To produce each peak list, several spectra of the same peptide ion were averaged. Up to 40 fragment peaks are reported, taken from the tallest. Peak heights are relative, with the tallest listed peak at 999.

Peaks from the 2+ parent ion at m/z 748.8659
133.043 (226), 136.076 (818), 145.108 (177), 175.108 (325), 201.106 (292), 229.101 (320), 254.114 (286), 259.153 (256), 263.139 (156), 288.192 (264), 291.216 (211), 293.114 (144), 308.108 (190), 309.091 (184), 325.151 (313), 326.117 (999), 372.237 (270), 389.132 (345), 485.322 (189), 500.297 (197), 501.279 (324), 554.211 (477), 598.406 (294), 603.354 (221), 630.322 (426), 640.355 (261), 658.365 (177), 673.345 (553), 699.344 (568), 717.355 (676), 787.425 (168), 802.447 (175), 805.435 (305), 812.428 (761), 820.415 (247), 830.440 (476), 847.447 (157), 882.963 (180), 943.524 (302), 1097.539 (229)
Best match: [+144.1021]-NIEESLLPMC[+57.0215]F (confidence 0.99)
Modified residues: an iTRAQ 4-plex tag on the N-terminus and carbamidomethylation on C10
Molecular formula: C63[13C]3H105N14[15N]O20S2
Theoretical neutral mass: 1495.7173 Da
Explained intensity: 55%
Marked peaks: y2 = 326.12, b6-H2O = 812.43, b5 = 717.36, b5-H2O = 699.34, y4 = 554.21, b6 = 830.44, b4 = 630.32, internal-PMC[+57.0215] = 389.13, b3 = 501.28, internal-PM = 229.10, b7 = 943.52, internal-PM-CO = 201.11, b2 = 372.24, b1 = 259.15, Imm-C(cam) = 133.04, y2-H2O = 308.11, whole tag = 145.11, a6 = 802.45

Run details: Sample organism: Plasmodium falciparum. The fragmentation method was HCD.